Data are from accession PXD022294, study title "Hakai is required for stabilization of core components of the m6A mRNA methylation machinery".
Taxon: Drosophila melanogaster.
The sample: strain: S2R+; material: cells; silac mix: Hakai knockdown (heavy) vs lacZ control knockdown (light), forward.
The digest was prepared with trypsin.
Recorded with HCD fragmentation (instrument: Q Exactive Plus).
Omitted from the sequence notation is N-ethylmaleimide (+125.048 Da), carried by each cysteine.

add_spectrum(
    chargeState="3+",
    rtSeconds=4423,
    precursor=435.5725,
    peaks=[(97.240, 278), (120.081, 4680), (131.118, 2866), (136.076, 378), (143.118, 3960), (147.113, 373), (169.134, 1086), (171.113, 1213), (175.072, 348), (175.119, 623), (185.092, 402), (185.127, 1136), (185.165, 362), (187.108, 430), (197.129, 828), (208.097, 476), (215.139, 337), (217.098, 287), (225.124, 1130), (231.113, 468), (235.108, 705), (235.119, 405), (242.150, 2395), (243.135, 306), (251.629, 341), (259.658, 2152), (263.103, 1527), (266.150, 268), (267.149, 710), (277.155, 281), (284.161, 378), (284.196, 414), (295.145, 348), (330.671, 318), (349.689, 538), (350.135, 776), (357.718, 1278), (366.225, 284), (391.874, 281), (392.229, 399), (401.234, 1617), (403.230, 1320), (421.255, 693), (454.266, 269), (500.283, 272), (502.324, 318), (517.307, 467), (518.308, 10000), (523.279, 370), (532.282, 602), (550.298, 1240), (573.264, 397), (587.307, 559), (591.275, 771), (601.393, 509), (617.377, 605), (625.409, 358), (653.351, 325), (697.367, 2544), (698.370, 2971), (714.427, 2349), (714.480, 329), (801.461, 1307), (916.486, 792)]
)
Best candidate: LQFDSPVPHVR(+10.01)
Match probability: 99%
Chemical formula: C53[13C]6H91N13[15N]4O16
Calculated monoisotopic mass: 1303.6912 Da
Mass error: +3.4 ppm
Cleavages seen: 9 of 10
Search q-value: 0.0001
Stretches of unproven order: L1-Q2
Matched peaks:
120.081,imm F
169.134,internal-PV-CO
185.092,internal-SP
185.127,y1
197.129,internal-PV
225.124,b2-NH3
235.108,internal-FD-CO
235.119,internal-PH
242.150,b2
259.658,y4++
263.103,internal-FD
266.150,internal-SPV-H2O
284.161,internal-SPV
284.196,y2
350.135,internal-FDS
357.718,y6++
392.229,y7-H2O++
401.234,y7++
421.255,y3
518.308,y4
523.279,y9-H2O++
532.282,y9++
573.264,b5-H2O
587.307,y10-H2O++
591.275,b5
617.377,y5
714.427,y6
801.461,y7
916.486,y8